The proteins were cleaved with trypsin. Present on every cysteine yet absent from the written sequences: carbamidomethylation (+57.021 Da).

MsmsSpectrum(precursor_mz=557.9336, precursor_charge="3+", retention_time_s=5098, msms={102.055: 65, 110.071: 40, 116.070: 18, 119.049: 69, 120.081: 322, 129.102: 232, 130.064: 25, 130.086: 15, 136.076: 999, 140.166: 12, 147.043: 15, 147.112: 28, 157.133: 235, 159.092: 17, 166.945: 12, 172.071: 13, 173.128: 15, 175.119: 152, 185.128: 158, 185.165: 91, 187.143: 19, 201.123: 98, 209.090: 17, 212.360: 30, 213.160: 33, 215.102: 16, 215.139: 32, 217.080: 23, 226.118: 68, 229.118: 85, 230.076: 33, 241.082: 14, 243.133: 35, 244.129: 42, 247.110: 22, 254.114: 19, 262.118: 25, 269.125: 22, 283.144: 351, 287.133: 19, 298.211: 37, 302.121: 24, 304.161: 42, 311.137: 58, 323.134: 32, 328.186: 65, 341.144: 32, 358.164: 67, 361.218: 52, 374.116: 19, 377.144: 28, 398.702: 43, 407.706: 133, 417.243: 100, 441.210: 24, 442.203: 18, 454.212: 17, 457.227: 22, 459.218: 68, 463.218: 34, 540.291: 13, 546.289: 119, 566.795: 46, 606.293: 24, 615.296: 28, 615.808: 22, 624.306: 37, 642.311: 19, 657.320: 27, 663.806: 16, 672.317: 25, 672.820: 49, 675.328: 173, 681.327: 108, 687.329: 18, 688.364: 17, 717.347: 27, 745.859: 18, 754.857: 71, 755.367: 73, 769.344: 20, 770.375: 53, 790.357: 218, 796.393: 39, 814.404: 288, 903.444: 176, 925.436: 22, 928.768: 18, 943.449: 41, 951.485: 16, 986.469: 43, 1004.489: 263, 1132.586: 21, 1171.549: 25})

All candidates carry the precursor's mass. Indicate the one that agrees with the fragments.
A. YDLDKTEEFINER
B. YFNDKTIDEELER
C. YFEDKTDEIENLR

Choose B, YFNDKTIDEELER.

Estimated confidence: 99%
Peaks accounted for: 175.119 -> y(1)+ | 304.161 -> y(2)+ | 417.243 -> y(3)+ | 546.289 -> y(4)+ | 675.328 -> y(5)+ | 790.357 -> y(6)+ | 903.444 -> y(7)+ | 1004.489 -> y(8)+ | 1132.586 -> y(9)+ | 566.795 -> y(9)++ | 624.306 -> y(10)++ | 681.327 -> y(11)++ | 754.857 -> y(12)++ | 311.137 -> b(2)+ | 769.344 -> b(6)+ | 287.133 -> y(2)-NH3+ | 657.320 -> y(5)-H2O+ | 986.469 -> y(8)-H2O+ | 615.296 -> y(10)-H2O++ | 672.317 -> y(11)-H2O++ | 672.820 -> y(11)-NH3++ | 745.859 -> y(12)-H2O++ | 283.144 -> a(2)+ | 187.143 -> int(TI-CO) | 201.123 -> int(ID-CO) | 215.139 -> int(TI) | 229.118 -> int(ID) | 230.076 -> int(ND) | 243.133 -> int(EL) | 244.129 -> int(DK) | 262.118 -> int(FN) | 374.116 -> int(DEE) | 377.144 -> int(FND) | 459.218 -> int(NDKT) | 102.055 -> imm. E | 120.081 -> imm. F | 136.076 -> imm. Y